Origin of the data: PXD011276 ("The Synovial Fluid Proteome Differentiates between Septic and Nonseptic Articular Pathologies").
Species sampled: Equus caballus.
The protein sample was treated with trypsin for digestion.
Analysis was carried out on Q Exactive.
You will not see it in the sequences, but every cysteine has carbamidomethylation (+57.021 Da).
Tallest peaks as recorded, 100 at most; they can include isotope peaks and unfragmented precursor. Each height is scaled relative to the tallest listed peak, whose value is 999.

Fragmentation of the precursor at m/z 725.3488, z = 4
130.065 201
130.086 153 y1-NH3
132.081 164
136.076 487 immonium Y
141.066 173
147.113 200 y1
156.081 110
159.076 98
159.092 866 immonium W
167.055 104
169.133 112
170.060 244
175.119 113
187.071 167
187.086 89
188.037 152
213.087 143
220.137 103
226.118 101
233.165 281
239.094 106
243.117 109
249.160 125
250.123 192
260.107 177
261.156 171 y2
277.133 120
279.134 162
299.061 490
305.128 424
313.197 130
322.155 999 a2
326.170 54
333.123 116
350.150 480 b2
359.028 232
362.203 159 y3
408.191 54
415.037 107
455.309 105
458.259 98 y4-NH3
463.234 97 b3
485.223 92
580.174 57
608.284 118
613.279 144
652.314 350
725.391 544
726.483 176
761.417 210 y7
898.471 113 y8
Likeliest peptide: WYLFGM[Oxidation]GNEVDVHAAFFHGQTLTNK (90%)
PTMs: oxidation on M6 | Chemical formula: C134H188N34O37S | Calculated monoisotopic mass: 2897.3595 Da | Intensity explained: 38% | Protein: Ceruloplasmin (CP, F6PQ46) | Organism: Equus caballus